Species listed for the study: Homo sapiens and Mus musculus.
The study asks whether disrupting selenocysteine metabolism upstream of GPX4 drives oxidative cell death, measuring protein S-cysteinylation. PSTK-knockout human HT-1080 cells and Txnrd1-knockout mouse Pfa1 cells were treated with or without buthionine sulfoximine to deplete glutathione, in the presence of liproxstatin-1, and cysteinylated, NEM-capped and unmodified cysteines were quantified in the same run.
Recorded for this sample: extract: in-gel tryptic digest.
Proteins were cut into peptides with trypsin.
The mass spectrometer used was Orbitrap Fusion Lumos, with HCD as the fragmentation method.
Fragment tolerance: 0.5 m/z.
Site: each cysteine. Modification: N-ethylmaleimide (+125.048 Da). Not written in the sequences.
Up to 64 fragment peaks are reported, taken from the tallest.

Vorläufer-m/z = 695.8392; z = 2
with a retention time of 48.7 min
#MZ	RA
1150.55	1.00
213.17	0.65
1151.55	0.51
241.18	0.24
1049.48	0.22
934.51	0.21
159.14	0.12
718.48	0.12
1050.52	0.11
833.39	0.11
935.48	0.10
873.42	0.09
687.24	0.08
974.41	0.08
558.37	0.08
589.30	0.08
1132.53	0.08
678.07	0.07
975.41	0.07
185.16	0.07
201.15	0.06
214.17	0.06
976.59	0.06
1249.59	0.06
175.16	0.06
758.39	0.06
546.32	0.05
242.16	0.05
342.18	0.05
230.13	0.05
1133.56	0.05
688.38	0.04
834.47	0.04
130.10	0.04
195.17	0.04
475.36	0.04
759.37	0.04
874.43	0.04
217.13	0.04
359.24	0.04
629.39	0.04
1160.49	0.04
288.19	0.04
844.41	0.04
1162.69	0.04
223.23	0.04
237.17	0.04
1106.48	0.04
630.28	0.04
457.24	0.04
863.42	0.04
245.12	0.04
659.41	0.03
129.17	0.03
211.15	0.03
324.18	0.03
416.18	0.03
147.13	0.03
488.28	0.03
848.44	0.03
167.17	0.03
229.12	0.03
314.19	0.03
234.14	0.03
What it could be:
  [+42.0106]-VVTDTDETELAR (likely, 65%)
Ion assignments: y1 = 175.16 | y3 = 359.24 | y4 = 488.28 | y5 = 589.30 | y6 = 718.48 | y7 = 833.39 | y8 = 934.51 | y9 = 1049.48 | y10 = 1150.55 | y11 = 1249.59 | b2 = 241.18 | b3 = 342.18 | b4 = 457.24 | b5 = 558.37 | y2-NH3 = 229.12 | y10-H2O = 1132.53 | b2-H2O = 223.23 | b3-H2O = 324.18 | a2 = 213.17 | a3 = 314.19 | y7 M+1 = 834.47 | y8 M+1 = 935.48 | y9 M+1 = 1050.52 | y10 M+1 = 1151.55